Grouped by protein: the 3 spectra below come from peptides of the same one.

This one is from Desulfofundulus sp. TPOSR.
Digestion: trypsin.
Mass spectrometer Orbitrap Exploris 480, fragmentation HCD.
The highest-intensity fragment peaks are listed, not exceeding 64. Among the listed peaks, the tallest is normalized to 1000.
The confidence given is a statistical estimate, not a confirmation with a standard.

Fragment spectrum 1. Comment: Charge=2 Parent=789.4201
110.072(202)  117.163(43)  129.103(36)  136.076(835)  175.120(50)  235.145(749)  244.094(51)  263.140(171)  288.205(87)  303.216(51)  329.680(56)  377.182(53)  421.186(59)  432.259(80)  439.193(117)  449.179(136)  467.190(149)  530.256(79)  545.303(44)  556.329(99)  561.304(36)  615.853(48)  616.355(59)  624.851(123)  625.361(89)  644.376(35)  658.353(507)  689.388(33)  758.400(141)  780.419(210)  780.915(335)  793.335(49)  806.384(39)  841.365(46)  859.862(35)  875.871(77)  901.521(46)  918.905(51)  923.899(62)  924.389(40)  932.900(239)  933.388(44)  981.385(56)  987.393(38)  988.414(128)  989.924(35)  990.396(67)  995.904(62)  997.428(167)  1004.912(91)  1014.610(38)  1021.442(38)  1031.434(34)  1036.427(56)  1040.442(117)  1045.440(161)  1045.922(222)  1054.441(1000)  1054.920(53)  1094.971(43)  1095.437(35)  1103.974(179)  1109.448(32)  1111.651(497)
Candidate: EAEHPIEKVGAELR (99%)
Marked peaks: 110.072 is Imm-H; 175.120 is y1; 288.205 is y2; 439.193 is a4; 449.179 is b4-H2O; 467.190 is b4; 545.303 is y5; 556.329 is y10^2; 615.853 is y11-H2O^2; 616.355 is y11-NH3^2; 644.376 is y6; 689.388 is y12^2; 780.419 is prec-H2O^2; 780.915 is prec-NH3^2; 901.521 is y8; 1014.610 is y9; 1111.651 is y10

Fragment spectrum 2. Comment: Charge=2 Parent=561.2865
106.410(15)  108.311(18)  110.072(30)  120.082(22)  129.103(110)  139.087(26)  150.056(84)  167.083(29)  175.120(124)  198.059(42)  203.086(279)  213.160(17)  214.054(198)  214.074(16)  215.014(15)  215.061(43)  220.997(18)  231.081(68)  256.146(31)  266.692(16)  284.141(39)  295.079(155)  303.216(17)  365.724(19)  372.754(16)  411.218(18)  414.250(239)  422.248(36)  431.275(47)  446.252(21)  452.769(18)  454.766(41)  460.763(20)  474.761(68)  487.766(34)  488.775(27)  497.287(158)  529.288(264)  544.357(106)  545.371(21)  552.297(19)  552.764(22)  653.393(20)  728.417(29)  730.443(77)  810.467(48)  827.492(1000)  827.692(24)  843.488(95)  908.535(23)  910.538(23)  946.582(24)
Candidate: M(+15.99)M(+15.99)PWLQKR (99%)
Marked peaks: 175.120 is y1; 231.081 is b2-CH4SO; 256.146 is int. PW-CO; 284.141 is int. PW; 295.079 is b2; 303.216 is y2; 365.724 is y5^2; 414.250 is y6^2; 431.275 is y3; 487.766 is y7^2; 529.288 is prec-CH4SO^2; 544.357 is y4; 730.443 is y5; 810.467 is y6-NH3; 827.492 is y6

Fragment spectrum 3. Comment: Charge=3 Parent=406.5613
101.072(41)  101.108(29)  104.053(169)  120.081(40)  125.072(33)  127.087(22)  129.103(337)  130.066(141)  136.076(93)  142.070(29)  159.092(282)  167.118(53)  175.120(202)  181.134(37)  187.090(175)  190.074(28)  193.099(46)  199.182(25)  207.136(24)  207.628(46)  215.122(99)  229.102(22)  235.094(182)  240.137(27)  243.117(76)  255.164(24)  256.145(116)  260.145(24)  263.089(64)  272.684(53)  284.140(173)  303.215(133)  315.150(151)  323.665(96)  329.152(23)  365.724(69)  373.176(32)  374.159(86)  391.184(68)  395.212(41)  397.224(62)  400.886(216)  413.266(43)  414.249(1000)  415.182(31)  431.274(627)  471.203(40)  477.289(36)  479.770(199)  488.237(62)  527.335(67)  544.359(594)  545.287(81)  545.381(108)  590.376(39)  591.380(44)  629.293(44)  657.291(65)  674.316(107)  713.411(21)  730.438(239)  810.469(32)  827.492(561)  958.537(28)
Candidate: KMMPWLQKR (99%)
Marked peaks: 101.072 is Imm-Q; 101.108 is a1; 104.053 is Imm-M; 159.092 is Imm-W; 175.120 is y1; 187.090 is b3-H2O^2; 207.628 is y3-NH3^2; 229.102 is int. MP; 235.094 is int. MM-CO; 243.117 is b2-NH3; 256.145 is int. PW-CO; 260.145 is b2; 263.089 is int. MM; 272.684 is y4^2; 284.140 is int. PW; 303.215 is y2; 329.152 is b5-NH3^2; 365.724 is y5^2; 373.176 is b3-H2O; 374.159 is b3-NH3; 391.184 is b3; 397.224 is int. PWL; 400.886 is prec-NH3^3; 413.266 is y3-H2O; 414.249 is y6^2; 415.182 is int. MPW; 431.274 is y3; 479.770 is y7^2; 488.237 is b4; 527.335 is y4-NH3; 544.359 is y4; 545.287 is y8^2; 657.291 is b5-NH3; 674.316 is b5; 713.411 is y5-NH3; 730.438 is y5; 810.469 is y6-NH3; 827.492 is y6; 958.537 is y7

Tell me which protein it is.
Ketol-acid reductoisomerase (NADP(+)) (ilvC, A0A1M6E5V0, Desulfofundulus thermosubterraneus).

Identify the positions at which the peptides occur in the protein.
EAEHPIEKVGAELR (309-322), KMMPWLQKR (323-331), MMPWLQKR (324-331).

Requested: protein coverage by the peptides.
7% of the sequence (23 out of 331 residues).